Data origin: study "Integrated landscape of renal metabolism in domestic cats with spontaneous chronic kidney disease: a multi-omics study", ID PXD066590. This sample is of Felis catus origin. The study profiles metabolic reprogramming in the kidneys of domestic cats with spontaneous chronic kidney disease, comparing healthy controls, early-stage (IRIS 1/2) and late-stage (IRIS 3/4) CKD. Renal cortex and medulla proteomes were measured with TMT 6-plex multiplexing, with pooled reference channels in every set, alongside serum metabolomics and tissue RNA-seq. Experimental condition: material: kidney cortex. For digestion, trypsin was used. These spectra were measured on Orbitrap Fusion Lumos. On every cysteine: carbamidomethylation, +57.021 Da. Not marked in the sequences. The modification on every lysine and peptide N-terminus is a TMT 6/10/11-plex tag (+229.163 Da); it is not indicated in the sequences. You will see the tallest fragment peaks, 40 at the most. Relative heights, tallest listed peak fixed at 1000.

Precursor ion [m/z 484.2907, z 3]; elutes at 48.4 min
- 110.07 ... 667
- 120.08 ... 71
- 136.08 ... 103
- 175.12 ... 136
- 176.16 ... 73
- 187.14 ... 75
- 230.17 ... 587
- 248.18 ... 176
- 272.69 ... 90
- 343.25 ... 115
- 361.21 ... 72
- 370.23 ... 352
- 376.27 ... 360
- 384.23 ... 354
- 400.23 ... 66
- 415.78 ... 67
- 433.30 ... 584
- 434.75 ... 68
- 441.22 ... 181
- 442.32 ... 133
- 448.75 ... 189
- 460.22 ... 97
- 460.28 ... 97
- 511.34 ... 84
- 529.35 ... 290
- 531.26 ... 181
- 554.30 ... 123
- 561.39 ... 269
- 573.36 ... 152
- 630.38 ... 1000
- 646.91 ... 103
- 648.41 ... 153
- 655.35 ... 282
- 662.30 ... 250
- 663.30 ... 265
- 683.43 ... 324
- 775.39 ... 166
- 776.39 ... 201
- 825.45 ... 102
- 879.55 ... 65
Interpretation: IVSPGLTIHER - confident
Calculated mass: 1449.8507 Da
Intensity explained: 35%
Cleavages seen: 9 of 10
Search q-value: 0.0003
Species: Felis catus
Precursor neutral mass: 1449.850 Da
Stretches of unproven order: H9-E10
Annotation:
ion	m/z
immonium H	110.07
whole tag	230.17
b(5)	683.43
b(3)	529.35
y(5)	655.35
y(3)	441.22
y(1)	175.12
b(2)	442.32
y(4)	554.30
b(1)	343.25
y(7)	825.45
b(3)-H2O	511.34
b(7)-H2O	879.55